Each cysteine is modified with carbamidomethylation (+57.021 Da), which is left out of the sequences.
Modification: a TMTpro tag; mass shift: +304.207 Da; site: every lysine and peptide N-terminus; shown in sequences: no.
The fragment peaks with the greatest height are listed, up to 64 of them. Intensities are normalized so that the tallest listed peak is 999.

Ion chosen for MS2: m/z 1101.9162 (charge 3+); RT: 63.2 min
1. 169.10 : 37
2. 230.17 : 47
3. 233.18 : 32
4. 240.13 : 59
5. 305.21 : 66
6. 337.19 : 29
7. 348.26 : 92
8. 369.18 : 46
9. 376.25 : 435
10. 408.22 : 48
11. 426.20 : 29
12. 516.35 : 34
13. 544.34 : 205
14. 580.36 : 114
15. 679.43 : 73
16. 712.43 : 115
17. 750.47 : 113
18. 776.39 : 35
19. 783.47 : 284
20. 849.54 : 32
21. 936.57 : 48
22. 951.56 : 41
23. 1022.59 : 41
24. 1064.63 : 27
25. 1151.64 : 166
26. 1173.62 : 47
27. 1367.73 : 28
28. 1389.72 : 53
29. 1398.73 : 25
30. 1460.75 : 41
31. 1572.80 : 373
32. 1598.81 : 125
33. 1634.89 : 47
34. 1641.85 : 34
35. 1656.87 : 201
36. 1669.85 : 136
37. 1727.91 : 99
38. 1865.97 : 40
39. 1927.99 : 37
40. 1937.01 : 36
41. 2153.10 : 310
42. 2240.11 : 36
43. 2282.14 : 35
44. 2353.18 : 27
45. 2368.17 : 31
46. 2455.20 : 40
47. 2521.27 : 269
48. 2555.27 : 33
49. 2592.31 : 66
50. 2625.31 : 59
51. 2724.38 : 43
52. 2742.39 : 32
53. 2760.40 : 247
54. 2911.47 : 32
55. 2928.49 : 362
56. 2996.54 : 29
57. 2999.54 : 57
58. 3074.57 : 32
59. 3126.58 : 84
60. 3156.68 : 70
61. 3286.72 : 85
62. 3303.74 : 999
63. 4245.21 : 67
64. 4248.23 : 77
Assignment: APAPAAPAAEPQAEAPVASSEQSVAVKE and a sodium ion in place of a proton (+21.982 Da), position not fixed by the fragments [90%]
Species: Rattus norvegicus
Interpreted peaks:
m/z 580.36: y2
m/z 679.43: y3
m/z 750.47: y4
m/z 849.54: y5
m/z 936.57: y6
m/z 1064.63: y7
m/z 1367.73: y10
m/z 1634.89: y13
m/z 1927.99: y16
m/z 2153.10: y18
m/z 2282.14: y19
m/z 2353.18: y20
m/z 2521.27: y22
m/z 2592.31: y23
m/z 2760.40: y25
m/z 2928.49: y27
m/z 376.25: b1
m/z 544.34: b3
m/z 712.43: b5
m/z 783.47: b6
m/z 951.56: b8
m/z 1022.59: b9
m/z 1151.64: b10
m/z 1598.81: b14
m/z 1669.85: b15
m/z 1865.97: b17
m/z 1937.01: b18
m/z 2240.11: b21
m/z 2368.17: b22
m/z 2455.20: b23
m/z 2625.31: b25
m/z 2724.38: b26
m/z 3156.68: b27
m/z 2742.39: y25-H2O
m/z 2911.47: y27-NH3
m/z 348.26: a1
m/z 516.35: a3
m/z 1641.85: a15
m/z 3303.74: p
m/z 169.10: int(PA)
m/z 240.13: int(APA)
m/z 337.19: int(PAPA)
m/z 369.18: int(PAAE)
m/z 408.22: int(PAPAA)
m/z 426.20: int(AEPQ)
m/z 305.21: tag ion

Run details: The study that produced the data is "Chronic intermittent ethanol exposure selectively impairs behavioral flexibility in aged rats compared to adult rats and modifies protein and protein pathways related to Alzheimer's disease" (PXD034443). The biological material was derived from Rattus norvegicus. Protease for the digest: trypsin. The instrument was Q Exactive HF.